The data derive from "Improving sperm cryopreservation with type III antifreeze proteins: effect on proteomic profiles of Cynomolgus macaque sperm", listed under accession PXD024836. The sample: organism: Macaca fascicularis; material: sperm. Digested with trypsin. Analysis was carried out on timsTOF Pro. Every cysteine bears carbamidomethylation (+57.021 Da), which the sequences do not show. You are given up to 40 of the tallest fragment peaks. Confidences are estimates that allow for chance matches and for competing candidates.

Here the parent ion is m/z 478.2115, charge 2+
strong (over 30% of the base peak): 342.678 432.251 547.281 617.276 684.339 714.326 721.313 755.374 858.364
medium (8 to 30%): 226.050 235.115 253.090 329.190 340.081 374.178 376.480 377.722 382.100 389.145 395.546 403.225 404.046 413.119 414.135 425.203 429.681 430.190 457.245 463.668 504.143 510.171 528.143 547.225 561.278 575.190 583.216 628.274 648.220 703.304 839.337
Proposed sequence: PHCDLGEK, 98%
Modifications: only the fixed ones | Error: -15.1 ppm | Matched intensity: 19% | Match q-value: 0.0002 | Measured neutral mass: 954.408 Da | Residues the ladder does not order: L5-K8
Ion assignments: 561.278 y5+, 721.313 y6+, 858.364 y7+, 429.681 y7++, 235.115 b2+, 510.171 b4+, 703.304 y6-H2O+